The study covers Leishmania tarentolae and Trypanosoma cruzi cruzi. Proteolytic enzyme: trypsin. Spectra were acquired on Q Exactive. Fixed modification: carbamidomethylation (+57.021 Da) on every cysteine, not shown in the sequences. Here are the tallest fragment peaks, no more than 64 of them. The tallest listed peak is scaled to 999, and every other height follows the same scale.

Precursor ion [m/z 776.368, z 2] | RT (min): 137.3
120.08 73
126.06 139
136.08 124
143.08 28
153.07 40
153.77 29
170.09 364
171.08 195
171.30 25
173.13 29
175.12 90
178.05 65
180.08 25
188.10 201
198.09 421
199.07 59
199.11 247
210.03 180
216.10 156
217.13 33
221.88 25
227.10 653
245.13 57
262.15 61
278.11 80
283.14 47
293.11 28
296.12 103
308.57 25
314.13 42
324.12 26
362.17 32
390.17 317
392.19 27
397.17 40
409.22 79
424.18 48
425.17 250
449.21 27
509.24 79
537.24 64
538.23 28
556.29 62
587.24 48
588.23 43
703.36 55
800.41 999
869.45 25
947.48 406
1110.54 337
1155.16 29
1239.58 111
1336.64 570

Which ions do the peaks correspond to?
175.12 y1 +R, 262.15 y2 +S, 409.22 y3 +F, 556.29 y4 +F, 703.36 y5 +F, 800.41 y6 +P, 947.48 y7 +F, 1110.54 y8 +Y, 1239.58 y9 +E, 1336.64 y10 +P, 216.10 b2 +QS, 392.19 y3-NH3, 198.09 b2-H2O, 199.07 b2-NH3, 296.12 b3-NH3, 424.18 b4-H2O, 425.17 b4-NH3, 587.24 b5-H2O, 588.23 b5-NH3, 188.10 a2, 199.11 int(PE-CO), 217.13 int(FP-CO), 227.10 int(PE), 245.13 int(FP), 293.11 int(EY), 314.13 int(SPE), 390.17 int(PEY), 537.24 int(PEYF), 120.08 imm(F), 136.08 imm(Y)

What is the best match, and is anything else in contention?
QSPEYFPFFFSR - very strong